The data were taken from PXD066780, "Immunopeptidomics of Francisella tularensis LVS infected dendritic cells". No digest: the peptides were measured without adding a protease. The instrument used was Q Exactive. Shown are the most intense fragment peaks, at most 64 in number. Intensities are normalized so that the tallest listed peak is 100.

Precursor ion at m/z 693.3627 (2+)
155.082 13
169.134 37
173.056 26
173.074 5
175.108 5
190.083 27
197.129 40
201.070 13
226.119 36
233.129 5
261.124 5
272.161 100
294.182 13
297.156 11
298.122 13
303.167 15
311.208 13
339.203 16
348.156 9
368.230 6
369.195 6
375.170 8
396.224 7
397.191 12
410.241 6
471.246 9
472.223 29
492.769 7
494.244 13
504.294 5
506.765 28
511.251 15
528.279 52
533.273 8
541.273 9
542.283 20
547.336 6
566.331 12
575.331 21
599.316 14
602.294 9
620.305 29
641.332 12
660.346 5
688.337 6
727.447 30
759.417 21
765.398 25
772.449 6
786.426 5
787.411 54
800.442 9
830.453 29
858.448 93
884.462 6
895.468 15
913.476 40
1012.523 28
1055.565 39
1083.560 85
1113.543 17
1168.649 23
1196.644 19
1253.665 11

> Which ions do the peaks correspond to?
190.083 = y2 +GN; 303.167 = y3 +L; 528.279 = y6 +PGA; 599.316 = y7 +A; 541.273 = b5; 688.337 = b6 +F; 787.411 = b7 +V; 858.448 = b8 +A; 1012.523 = b10 +PG; 506.765 = b10²⁺; 1083.560 = b11 +A; 542.283 = b11²⁺; 1196.644 = b12 +L; 1253.665 = b13 +G; 173.056 = y2-NH3; 511.251 = y6-NH3; 492.769 = y10-NH3²⁺; 533.273 = b11-H2O²⁺; 660.346 = a6; 759.417 = a7; 830.453 = a8; 1055.565 = a11; 1168.649 = a12; 226.119 = internal-APG; 297.156 = internal-APGA; 339.203 = internal-PGAL; 396.224 = internal-PGALG; 504.294 = internal-TRFV

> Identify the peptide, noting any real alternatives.
APDTRFVAPGALGN (0.99)

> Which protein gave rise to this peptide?
E3 ubiquitin-protein ligase RNF149 (Rnf149, Q3U2C5, Mus musculus), residues 89 to 102.